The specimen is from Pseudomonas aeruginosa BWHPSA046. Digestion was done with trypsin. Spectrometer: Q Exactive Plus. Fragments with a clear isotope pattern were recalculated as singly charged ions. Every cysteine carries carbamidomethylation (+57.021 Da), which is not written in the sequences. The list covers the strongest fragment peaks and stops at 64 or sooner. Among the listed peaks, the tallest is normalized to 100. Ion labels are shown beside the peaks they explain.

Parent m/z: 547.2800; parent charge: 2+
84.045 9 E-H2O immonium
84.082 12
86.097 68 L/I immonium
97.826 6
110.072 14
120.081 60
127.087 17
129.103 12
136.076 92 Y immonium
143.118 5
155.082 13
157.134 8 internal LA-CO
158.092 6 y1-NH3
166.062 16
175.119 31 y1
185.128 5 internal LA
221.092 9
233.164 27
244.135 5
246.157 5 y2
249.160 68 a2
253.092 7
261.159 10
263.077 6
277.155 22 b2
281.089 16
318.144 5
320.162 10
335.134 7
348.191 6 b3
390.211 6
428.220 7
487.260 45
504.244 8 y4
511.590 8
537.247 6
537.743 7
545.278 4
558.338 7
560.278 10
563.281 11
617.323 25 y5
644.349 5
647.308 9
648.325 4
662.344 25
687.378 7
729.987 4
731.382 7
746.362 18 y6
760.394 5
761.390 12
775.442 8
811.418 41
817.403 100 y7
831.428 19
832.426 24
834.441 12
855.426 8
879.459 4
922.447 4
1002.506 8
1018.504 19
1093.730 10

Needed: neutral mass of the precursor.
The m/z less the proton mass (1.00728), all multiplied by 2, is 1092.545 Da.

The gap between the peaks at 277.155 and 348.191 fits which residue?
They sit 71.036 apart, and that matches alanine (A) (residue mass 71.037).

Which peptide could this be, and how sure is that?
YLAEIEEAR
Match probability: 99%

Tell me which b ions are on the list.
b2 and b3.